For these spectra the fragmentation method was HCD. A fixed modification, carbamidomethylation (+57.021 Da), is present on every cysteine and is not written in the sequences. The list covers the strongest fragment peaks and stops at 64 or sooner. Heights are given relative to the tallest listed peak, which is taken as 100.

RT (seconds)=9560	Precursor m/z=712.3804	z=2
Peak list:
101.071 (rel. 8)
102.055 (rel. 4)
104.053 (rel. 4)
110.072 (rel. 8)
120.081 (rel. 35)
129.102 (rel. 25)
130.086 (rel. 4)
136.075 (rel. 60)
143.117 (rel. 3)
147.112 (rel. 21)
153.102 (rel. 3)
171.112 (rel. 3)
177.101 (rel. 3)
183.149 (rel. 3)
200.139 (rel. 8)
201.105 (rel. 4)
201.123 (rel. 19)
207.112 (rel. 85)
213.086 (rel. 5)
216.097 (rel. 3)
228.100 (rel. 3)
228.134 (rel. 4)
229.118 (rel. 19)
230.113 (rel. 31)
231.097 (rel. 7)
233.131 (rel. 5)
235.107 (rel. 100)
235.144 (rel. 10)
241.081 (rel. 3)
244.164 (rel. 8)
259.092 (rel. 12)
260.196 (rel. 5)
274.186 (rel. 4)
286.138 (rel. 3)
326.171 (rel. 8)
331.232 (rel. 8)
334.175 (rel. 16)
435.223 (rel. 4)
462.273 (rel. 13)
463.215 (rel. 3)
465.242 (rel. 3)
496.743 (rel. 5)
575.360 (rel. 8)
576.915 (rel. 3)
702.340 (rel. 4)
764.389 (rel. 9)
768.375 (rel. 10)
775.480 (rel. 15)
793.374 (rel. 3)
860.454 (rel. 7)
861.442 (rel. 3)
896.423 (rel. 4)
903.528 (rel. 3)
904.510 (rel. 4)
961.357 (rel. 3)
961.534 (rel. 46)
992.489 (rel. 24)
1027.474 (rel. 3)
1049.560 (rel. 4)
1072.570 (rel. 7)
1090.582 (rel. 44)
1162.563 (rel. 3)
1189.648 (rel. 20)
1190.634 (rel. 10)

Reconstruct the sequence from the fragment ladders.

The precursor's neutral mass is 1422.746 Da, given m/z 712.3804 and charge 2+.

y-ion ladder, read starting at the C-terminus, from H2O plus a proton (19.018):
y1 147.112: +128.094 = K
y2 260.196: +113.084 = L/I
y3 331.232: +71.036 = A
y4 462.273: +131.041 = M
y5 575.360: +113.087 = L/I
y7 775.480: +200.120 = a gap that may be L/I + S, or T + V (this step gives no order)
y8 904.510: +129.030 = E
y9 961.534: +57.024 = G
y10 1090.582: +129.048 = E
y11 1189.648: +99.066 = V
MH+ minus the last y ion: 234.11 = a gap that may be A + Y, or F + S, or H + P (this step gives no order)

With a proton (1.007) as the starting point, the b ladder from the N-terminus reads:
b2 235.107: +234.100 = a gap that may be A + Y, or F + S, or H + P (this step gives no order)
b3 334.175: +99.068 = V
b4 463.215: +129.040 = E

Reading, N- to C-terminus: [234.100 Da]VEGE[200.120 Da]LMALK (unresolved stretches are given as masses). Each L may be isoleucine.

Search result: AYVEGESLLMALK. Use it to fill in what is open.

234.100 = AY (calculated 234.100)
200.120 = SL (calculated 200.116)
Whole peptide: calculated 1422.743 Da, measured 1422.746.

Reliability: 99%
Peaks accounted for:
102.055: imm E
104.053: imm M
129.102: y(1)-18
130.086: y(1)-17
136.075: imm Y
147.112: y(1)
201.123: internal SL
207.112: a(2)
229.118: internal VE
235.107: b(2)
260.196: y(2)
286.138: internal VEG
331.232: y(3)
334.175: b(3)
435.223: a(4)
462.273: y(4)
463.215: b(4)
575.360: y(5)
775.480: y(7)
904.510: y(8)
961.534: y(9)
1072.570: y(10)-18
1090.582: y(10)
1189.648: y(11)
Likely co-fragmented peptide: LNHNAAFMQIPMGLEGNFK, charge 3, m/z 711.35; its peaks: b(2) 228.134, y(4) 465.242, y(7) 764.389, b(7) 768.375, y(9) 992.489, b(9) 1027.474